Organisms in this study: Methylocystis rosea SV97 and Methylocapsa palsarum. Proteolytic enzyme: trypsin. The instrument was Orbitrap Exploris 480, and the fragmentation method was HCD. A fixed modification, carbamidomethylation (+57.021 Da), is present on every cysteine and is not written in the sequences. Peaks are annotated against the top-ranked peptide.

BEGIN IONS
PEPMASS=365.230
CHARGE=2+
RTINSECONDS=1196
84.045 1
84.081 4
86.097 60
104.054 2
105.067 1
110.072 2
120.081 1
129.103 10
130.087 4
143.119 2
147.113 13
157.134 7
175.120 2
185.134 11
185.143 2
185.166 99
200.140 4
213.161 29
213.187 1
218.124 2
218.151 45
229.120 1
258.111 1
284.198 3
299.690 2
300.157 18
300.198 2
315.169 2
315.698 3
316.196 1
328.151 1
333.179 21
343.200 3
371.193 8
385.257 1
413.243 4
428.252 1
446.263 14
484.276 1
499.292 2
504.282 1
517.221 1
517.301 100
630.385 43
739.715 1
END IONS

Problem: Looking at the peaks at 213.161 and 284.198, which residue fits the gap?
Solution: The residue mass of alanine (A) is 71.037, which matches the gap of 71.037.

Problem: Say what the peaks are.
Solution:
147.113: y1 +K
218.151: y2 +A
333.179: y3 +D
446.263: y4 +L
517.301: y5 +A
630.385: y6 +L
315.698: y6++
213.161: b2 +VL
284.198: b3 +A
129.103: y1-H2O
130.087: y1-NH3
200.140: y2-H2O
315.169: y3-H2O
428.252: y4-H2O
499.292: y5-H2O
185.166: a2
229.120: int(LD)
300.157: int(ALD)
371.193: int(ALDA)
413.243: int(LALD)
84.081: immonium K-NH3
86.097: immonium L/I

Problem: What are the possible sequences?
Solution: VLALDAK
Estimated confidence: 99%
Other possibilities: n/a

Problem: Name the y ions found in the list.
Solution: y1, y2, y3, y4, y5 and y6.